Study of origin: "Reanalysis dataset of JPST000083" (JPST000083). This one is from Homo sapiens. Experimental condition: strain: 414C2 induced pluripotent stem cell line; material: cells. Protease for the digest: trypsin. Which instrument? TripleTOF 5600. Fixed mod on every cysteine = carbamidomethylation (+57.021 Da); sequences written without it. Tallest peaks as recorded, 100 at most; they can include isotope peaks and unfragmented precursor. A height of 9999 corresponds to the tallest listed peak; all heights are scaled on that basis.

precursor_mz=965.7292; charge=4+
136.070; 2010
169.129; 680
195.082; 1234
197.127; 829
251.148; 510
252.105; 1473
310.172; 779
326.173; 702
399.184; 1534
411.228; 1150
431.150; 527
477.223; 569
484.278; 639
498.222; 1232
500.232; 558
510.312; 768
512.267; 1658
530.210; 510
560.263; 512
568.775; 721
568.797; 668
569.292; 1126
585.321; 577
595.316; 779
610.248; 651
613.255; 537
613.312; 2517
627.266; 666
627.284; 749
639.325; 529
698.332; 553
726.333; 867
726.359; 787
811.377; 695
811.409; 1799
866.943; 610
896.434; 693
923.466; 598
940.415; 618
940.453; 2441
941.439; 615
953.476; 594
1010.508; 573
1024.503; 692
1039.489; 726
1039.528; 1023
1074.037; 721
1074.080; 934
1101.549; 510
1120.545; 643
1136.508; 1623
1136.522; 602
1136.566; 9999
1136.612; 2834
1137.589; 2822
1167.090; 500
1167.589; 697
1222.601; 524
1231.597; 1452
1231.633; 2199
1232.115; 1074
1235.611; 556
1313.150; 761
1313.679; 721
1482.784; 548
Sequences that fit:
* GHGFITPADGGPDIFLHISDVEGEYVPVEGDEVTYK (99%)
Modifications: none; Molecular formula: C175H255N41O58; Monoisotopic mass: 3858.8265 Da; Precursor error: +15.9 ppm; Bonds covered: 21 of 35; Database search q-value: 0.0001; Source protein: Calcium-regulated heat-stable protein 1 (CARHSP1, Q9Y2V2); Protein positions: 75-110; Precursor neutral mass: 3858.888 Da
Fragment annotation: 1136.566 y(10), 613.312 b(6), 512.267 b(5), 399.184 b(4), 252.105 b(3), 1231.597 b(24)^2, 498.222 int(PVEGD), 411.228 y(3), 310.172 y(2), 1039.489 y(9), 1074.037 b(21)^2, 568.775 y(10)^2, 326.173 int(PDI), 1167.589 b(23)^2 M+1, 811.377 y(7), 896.434 b(9), 1024.503 b(20)^2, 627.266 int(PVEGDE), 940.415 y(8), 866.943 b(17)^2, 923.466 b(18)^2, 585.321 a(6), 477.223 b(10)^2, 1235.611 y(11), 639.325 y(5), 1222.601 y(34)^3, 560.263 y(10)-NH3^2, 1167.090 b(23)^2